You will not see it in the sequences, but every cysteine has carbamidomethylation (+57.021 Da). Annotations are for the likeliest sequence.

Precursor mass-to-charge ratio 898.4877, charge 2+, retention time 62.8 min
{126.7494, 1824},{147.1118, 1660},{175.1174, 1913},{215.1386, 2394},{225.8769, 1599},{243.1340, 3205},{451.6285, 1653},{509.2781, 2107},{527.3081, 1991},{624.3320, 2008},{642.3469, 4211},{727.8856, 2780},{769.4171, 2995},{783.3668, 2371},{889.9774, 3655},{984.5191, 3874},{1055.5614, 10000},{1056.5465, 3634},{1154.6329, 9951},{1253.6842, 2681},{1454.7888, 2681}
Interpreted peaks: 175.1174 (y1 +R), 527.3081 (y4 +SHK), 769.4171 (y6 +IE), 984.5191 (y8 +SQ), 1055.5614 (y9 +A), 1154.6329 (y10 +V), 1253.6842 (y11 +V), 1454.7888 (y13 +SN), 727.8856 (y13++), 243.1340 (b2 +EI), 642.3469 (b6), 624.3320 (b6-H2O), 215.1386 (a2), 889.9774 (p-NH3++)
Top candidate: EIVSNVVASQIESHKR (0.99)
Monoisotopic mass: 1794.9588 Da
Mass error: +1.1 ppm
Share of listed intensity explained: 79%
Backbone bonds with an ion: 9 of 15
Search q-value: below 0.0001
Source protein: tRNA N6-adenosine threonylcarbamoyltransferase (tsaD, A0ABM5LT82)
Position in protein: 29-44
Taxon: Bacillus atrophaeus

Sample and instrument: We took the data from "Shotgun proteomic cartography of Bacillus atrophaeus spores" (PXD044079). Sample organism: Bacillus atrophaeus ATCC 9372. Recorded for this sample: strain: ATCC 9372; material: spores; extract: SDS-PAGE single band, trypsin digest. Proteolysis was carried out with trypsin. Recorded on Q Exactive HF.